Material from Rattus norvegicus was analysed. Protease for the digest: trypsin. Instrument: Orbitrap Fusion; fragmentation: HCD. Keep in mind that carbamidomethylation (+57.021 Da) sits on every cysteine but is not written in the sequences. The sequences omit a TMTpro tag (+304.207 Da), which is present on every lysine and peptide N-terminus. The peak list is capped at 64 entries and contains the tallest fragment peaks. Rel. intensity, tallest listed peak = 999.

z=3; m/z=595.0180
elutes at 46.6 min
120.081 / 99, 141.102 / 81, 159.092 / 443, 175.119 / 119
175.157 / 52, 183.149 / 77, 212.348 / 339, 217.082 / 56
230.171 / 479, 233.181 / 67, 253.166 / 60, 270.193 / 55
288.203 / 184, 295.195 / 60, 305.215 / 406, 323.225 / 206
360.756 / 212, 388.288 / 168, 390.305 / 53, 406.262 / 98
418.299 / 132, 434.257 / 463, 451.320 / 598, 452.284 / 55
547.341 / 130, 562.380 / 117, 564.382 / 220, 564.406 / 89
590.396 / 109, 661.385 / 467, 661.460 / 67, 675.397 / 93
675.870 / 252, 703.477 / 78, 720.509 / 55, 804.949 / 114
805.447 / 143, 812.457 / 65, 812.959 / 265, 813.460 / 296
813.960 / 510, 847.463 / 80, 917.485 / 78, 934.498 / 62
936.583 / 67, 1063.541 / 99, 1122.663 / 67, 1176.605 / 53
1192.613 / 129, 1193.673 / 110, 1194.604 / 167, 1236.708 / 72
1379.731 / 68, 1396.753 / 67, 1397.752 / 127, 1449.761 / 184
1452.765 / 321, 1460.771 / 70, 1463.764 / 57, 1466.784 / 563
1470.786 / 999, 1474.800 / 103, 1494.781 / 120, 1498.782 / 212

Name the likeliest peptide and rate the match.
#1 ELNWSELRK	firm

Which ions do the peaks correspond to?
451.320: y1
720.509: y3
360.756: y3++
936.583: y5
1122.663: y6
1236.708: y7
675.397: y8++
434.257: b1
547.341: b2
661.385: b3
847.463: b4
934.498: b5
1063.541: b6
590.396: y2-NH3
703.477: y3-NH3
406.262: a1
159.092: immonium W
305.215: tag ion

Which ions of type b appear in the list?
b1, b2, b3, b4, b5 and b6.

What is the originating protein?
Glycerol-3-phosphate dehydrogenase, mitochondrial (Gpd2, P35571), residues 580 to 588.